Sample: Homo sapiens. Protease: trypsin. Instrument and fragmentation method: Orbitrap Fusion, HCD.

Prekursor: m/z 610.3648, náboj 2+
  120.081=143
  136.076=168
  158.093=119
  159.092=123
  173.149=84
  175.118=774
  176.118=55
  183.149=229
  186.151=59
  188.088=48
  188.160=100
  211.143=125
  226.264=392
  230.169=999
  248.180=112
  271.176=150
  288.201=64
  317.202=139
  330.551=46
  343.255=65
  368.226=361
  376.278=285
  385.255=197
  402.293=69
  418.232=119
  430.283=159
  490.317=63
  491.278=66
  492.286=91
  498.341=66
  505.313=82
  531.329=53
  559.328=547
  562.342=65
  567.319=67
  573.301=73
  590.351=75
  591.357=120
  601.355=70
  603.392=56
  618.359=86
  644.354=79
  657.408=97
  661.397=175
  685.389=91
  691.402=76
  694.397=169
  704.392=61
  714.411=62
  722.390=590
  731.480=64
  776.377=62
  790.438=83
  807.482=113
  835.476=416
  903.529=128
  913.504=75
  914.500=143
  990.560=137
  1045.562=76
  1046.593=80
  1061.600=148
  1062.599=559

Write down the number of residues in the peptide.
8 residues in total.

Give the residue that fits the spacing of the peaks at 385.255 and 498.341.
The match is leucine or isoleucine (L/I): gap 113.086, residue mass 113.084.

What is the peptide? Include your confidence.
[TMT6plex]-SLEYLPLR, 0.99

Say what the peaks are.
230.169 → whole tag
175.118 → y1
722.390 → b4
559.328 → b3
835.476 → b5
368.226 → y3-NH3
183.149 → internal LP-CO
385.255 → y3
661.397 → y5
694.397 → a4
136.076 → immonium Y
430.283 → b2
271.176 → y2-NH3
317.202 → b1
903.529 → y7
211.143 → internal LP
158.093 → y1-NH3
807.482 → a5
790.438 → y6
601.355 → parent-H2O++
402.293 → a2
498.341 → y4
288.201 → y2
531.329 → a3